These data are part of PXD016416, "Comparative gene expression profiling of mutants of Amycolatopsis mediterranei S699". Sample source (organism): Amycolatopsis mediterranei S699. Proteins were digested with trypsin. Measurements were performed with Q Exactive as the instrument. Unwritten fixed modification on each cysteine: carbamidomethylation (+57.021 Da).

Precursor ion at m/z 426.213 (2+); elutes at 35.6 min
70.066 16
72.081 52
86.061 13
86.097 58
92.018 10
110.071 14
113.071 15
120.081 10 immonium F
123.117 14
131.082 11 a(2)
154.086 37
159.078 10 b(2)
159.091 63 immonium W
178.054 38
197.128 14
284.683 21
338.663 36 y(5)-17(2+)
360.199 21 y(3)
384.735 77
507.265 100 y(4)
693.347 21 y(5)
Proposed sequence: GTWFNAR 98%
Chemical formula: C39H54N12O10
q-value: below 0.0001
From protein: TNT domain-containing protein (RAM_04180, A0A9R0U693)
Taxon: Amycolatopsis mediterranei
Stretches of unproven order: G1-T2, N5-R7